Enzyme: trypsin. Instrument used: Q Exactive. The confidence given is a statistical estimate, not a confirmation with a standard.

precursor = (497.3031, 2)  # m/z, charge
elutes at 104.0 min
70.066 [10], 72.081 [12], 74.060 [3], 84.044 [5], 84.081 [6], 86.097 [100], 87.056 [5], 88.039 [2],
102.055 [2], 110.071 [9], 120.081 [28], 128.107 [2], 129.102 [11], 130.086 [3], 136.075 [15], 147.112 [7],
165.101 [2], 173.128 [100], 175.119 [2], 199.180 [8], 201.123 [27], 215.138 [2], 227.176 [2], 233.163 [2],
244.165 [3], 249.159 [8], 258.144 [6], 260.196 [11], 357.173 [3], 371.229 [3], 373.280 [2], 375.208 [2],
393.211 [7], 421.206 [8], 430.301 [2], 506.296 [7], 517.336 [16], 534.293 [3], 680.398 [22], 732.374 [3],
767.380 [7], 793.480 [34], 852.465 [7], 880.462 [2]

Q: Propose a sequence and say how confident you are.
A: SILYSGIIK 99%

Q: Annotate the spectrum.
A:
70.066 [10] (?), 72.081 [12] (?), 74.060 [3] (?), 84.044 [5] (?), 84.081 [6] (imm. K-NH3), 86.097 [100] (imm. L/I), 87.056 [5] (?), 88.039 [2] (?),
102.055 [2] (?), 110.071 [9] (?), 120.081 [28] (?), 128.107 [2] (?), 129.102 [11] (y1-H2O), 130.086 [3] (y1-NH3), 136.075 [15] (imm. Y), 147.112 [7] (y1),
165.101 [2] (?), 173.128 [100] (a2), 175.119 [2] (?), 199.180 [8] (IL-CO internal), 201.123 [27] (b2), 215.138 [2] (?), 227.176 [2] (IL internal), 233.163 [2] (?),
244.165 [3] (?), 249.159 [8] (?), 258.144 [6] (SGI internal), 260.196 [11] (y2), 357.173 [3] (?), 371.229 [3] (SGII internal), 373.280 [2] (y3), 375.208 [2] (?),
393.211 [7] (?), 421.206 [8] (LYSG internal), 430.301 [2] (y4), 506.296 [7] (?), 517.336 [16] (y5), 534.293 [3] (?), 680.398 [22] (y6), 732.374 [3] (?),
767.380 [7] (?), 793.480 [34] (y7), 852.465 [7] (?), 880.462 [2] (?)

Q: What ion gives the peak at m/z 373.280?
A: Identity of m/z 373.280: y3 - the last 3 residues (IIK), charge 1+.